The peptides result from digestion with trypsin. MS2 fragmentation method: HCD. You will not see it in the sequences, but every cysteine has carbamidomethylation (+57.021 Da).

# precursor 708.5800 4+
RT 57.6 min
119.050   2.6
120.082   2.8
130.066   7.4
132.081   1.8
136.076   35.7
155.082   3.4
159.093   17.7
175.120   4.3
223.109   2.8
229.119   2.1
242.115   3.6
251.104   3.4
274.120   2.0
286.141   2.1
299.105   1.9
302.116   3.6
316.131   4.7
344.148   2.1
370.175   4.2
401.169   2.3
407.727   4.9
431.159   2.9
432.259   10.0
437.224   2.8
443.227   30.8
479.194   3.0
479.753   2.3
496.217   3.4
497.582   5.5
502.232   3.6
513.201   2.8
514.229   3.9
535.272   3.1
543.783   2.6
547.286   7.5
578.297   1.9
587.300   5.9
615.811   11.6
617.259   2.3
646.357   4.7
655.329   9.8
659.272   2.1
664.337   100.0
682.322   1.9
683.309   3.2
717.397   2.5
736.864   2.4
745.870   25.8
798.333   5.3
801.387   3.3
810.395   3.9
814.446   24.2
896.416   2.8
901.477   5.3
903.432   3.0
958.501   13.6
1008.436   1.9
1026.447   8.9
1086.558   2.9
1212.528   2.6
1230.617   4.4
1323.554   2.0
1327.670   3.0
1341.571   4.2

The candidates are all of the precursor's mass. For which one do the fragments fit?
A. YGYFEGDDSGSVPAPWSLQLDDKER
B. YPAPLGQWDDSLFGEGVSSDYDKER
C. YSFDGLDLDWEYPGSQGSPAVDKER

Best fit: C

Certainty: high, 99%
Fragment annotation: 120.082 [Imm-F], 136.076 [Imm-Y], 155.082 [int. PG], 159.093 [Imm-W], 175.120 [y1], 223.109 [a2], 229.119 [int. LD], 242.115 [int. PGS], 251.104 [b2], 274.120 [int. DW-CO], 286.141 [int. DGL], 302.116 [int. DW], 316.131 [int. WE], 344.148 [int. DLD], 370.175 [a3], 401.169 [int. DGLD], 407.727 [y7^2], 431.159 [int. DWE], 432.259 [y3], 443.227 [y13^3], 479.194 [int. WEY], 479.753 [y9^2], 497.582 [y14^3], 513.201 [b4], 514.229 [int. PGSQGS], 535.272 [y10-NH3^2], 543.783 [y10^2], 547.286 [y4], 578.297 [y11-H2O^2], 587.300 [y11^2], 615.811 [y12^2], 646.357 [y5], 655.329 [y13-H2O^2], 664.337 [y13^2], 683.309 [b6], 717.397 [y6], 736.864 [y14-H2O^2], 745.870 [y14^2], 798.333 [b7], 801.387 [y15-H2O^2], 810.395 [y15^2], 814.446 [y7], 901.477 [y8], 903.432 [y16^2], 958.501 [y9], 1008.436 [b9-H2O], 1026.447 [b9], 1086.558 [y10], 1212.528 [b10], 1230.617 [y12], 1323.554 [b11-H2O], 1327.670 [y13], 1341.571 [b11]